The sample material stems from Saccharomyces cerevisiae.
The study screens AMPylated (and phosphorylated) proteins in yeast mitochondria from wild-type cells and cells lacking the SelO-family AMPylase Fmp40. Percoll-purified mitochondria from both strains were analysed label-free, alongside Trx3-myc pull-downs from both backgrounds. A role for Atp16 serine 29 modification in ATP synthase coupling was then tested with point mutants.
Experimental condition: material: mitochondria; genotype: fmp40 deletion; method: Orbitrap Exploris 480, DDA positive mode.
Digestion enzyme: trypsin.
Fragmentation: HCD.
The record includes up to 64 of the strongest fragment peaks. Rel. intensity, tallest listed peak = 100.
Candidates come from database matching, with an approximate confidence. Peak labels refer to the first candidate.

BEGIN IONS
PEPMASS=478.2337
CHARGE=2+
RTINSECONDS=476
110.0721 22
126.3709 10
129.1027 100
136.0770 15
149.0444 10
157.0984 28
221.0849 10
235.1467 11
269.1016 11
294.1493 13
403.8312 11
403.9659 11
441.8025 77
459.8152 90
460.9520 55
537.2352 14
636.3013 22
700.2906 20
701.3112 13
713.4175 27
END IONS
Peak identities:
294.1493,y2 +M[Oxidation]K
537.2352,y4 +NE
700.2906,y5 +Y
157.0984,b2 +GV
636.3013,y5-64
129.1027,a2
136.0770,immonium Y
Top candidate: GVVYNEM[Oxidation]K - 99%
PTMs: oxidation on M7; Monoisotopic mass: 954.4481 Da; Explained intensity: 37%; Cleavages seen: 4 of 7; Observed mass: 954.453 Da; Order not shown by the fragments: G1-V2, N5-E6, M7-K8